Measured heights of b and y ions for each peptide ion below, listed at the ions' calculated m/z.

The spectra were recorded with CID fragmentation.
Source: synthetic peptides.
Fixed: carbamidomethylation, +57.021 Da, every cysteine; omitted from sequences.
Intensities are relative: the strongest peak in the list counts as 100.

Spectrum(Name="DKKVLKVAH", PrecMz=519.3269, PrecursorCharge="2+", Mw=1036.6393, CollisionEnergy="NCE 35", m_z=np.array([461.813,794.525,666.430,882.577,567.361,397.766,156.077,454.277,471.293,244.129,227.114,326.182,811.540,372.224,441.792,584.377,712.472,406.274,227.642]), intensity=np.array([100,28,25,22,21,17,13,11,11,9,7,5,5,4,4,4,4,2,1]), ann=["y8++","y7","y6","b8","y5","y7++","y1","y4","b4","b2","y2","y3","b7","b3","b8++","b5","b6","b7++","y4++"])

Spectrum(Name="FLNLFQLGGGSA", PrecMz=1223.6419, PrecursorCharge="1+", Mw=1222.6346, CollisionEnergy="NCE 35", m_z=np.array([1134.594,876.498,1047.562,763.414,990.541,933.519,589.294,736.362,963.489,635.355,849.446,488.287,375.203,461.235,1076.573]), intensity=np.array([100,77,64,37,37,35,22,16,16,9,8,5,3,2,1]), ann=["b11","b7","b10","b6","b9","b8","y7","y8","y10","b5","y9","b4","b3","y6","y11"])

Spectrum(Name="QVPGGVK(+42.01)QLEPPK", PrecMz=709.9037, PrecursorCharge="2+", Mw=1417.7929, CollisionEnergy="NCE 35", m_z=np.array([596.340,1191.673,341.218,1078.589,881.509,228.134,470.261]), intensity=np.array([100,19,10,6,2,1,1]), ann=["y11++","y11","y3","b10","y7","b2","y4"])

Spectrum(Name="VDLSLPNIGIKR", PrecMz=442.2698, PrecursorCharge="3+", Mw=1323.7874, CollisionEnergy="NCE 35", m_z=np.array([555.853,399.253,613.367,499.311,215.103,455.795,625.356,797.499,528.303,328.187,175.119,700.446,415.219]), intensity=np.array([100,28,18,16,14,12,6,6,5,4,2,2,1]), ann=["y10++","y7++","y11++","y9++","b2","y8++","b6","y7","b5","b3","y1","y6","b4"])

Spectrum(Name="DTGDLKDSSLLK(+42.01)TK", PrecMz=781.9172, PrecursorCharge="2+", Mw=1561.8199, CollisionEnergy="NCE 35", m_z=np.array([724.404,933.525,1061.620,587.856,818.498,531.350,673.880,418.266,1174.704,502.214,745.336,1145.568,1315.674,389.130,644.434,731.466,248.160,630.309,645.369,1032.484,1416.722,274.103,708.864,832.368,919.400,1346.753,658.341]), intensity=np.array([100,66,35,31,25,16,16,14,14,11,11,11,10,9,8,8,5,4,4,4,4,3,3,3,2,2,1]), ann=["y13++","y8","y9","y10++","y7","y4","y12++","y3","y10","b5","b7","b11","b12","b4","y5","y6","y2","b6","y11++","b10","b13","b3","b13++","b8","b9","y12","b12++"])

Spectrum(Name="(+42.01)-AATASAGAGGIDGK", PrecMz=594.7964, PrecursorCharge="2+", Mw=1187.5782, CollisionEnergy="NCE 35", m_z=np.array([674.347,870.432,319.161,617.325,546.288,832.416,643.305,489.267,572.267,373.196,745.384,700.326,515.246,538.273,444.209,357.177,502.754,757.348,903.453,204.134,432.245,1042.480,286.140,452.230,337.677,985.458,1004.501,185.092,309.166,1075.538]), intensity=np.array([100,98,77,74,53,47,44,41,38,34,34,32,25,23,22,20,19,19,11,9,9,9,7,5,3,2,2,1,1,1]), ann=["y8","b11","y3","y7","y6","y10","b8","y5","b7","y9++","y9","b9","b6","y13++","b5","b4","y12++","b10","y11","y2","y4","b13","b3","y11++","y8++","b12","y12","b2","y7++","y13"])

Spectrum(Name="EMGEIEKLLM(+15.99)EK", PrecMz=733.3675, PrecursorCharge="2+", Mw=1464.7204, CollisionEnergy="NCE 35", m_z=np.array([603.326,668.846,906.496,1019.581,777.454,649.359,536.275,423.191,1205.645,1043.544,689.281,930.460,1319.622,276.155,447.154,510.294,1190.580,560.238,261.090,318.112,574.815,660.315,817.376,1148.623]), intensity=np.array([100,100,83,67,60,57,40,33,30,27,23,20,17,13,13,13,13,10,7,7,7,7,7,7]), ann=["y10++","y11++","y7","y8","y6","y5","y4","y3","y10","b9","b6","b8","b11","y2","b4","y8++","b10","b5","b2","b3","y9++","b11++","b7","y9"])

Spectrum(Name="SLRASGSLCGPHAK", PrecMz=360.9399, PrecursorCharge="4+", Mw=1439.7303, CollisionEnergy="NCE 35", m_z=np.array([414.212,408.536,463.729,452.262,391.703,335.160,355.209,435.219,201.123,258.150,509.283,290.481,309.489,338.499,428.262,572.315,669.314,255.145,261.471,507.245,330.177,386.719,432.216,515.294,179.116,218.150,286.661,659.347,147.113,214.634,226.634,466.735,542.764]), intensity=np.array([100,60,36,30,28,26,22,17,16,9,9,7,7,7,6,6,6,5,5,5,4,4,4,4,3,3,3,3,2,2,2,2,1]), ann=["y12+++","b12+++","y9++","y4","y7++","y6++","y3","y8++","b2","b5++","y5","y8+++","y9+++","y10+++","b4","b6","y6","y5++","y7+++","y10++","b7++","b8++","b13+++","b5","b3++","y2","b6++","b7","y1","b4++","y4++","b9++","y11++"])